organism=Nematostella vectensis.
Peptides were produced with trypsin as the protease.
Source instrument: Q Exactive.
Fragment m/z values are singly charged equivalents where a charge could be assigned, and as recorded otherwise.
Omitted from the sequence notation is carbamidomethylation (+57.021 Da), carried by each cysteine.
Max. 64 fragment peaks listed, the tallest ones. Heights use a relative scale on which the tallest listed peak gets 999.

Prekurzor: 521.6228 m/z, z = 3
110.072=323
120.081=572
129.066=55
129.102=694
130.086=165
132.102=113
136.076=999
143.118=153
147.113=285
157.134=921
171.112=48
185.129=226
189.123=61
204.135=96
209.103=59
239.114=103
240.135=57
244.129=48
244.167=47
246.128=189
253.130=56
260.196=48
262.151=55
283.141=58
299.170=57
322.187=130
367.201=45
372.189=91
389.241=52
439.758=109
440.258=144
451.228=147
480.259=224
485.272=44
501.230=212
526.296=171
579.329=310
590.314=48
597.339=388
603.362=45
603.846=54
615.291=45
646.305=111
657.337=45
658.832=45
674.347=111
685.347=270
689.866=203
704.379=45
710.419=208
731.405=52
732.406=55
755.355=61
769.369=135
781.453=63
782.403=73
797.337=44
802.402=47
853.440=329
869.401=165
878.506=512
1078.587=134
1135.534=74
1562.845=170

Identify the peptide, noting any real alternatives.
ALGDKAEPAIAHLEK (confidence 99%)

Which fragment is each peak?
- a2, 157.134
- y1-H2O, 129.102
- y8, 878.506
- y5, 597.339
- b9, 853.440
- imm. H, 110.072
- y5-H2O, 579.329
- y1, 147.113
- b7, 685.347
- b2, 185.129
- y6, 710.419
- y13²⁺, 689.866
- y4, 526.296
- precursor, 1562.845
- y1-NH3, 130.086
- internal LG-CO, 143.118
- internal AHLE, 451.228
- y10, 1078.587
- internal IAH, 322.187
- y8²⁺, 439.758
- internal GDKA, 372.189
- b8, 782.403
- y7, 781.453
- internal AH, 209.103
- y5²⁺, 299.170
- y11²⁺, 603.846
- y3, 389.241
- internal LG, 171.112
- internal DK, 244.129
- internal PAIAHL, 603.362
- b5, 485.272

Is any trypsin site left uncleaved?
The count is 1, after K5.

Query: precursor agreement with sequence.
The m/z calculates to 521.6227, so the error is +0.1 ppm.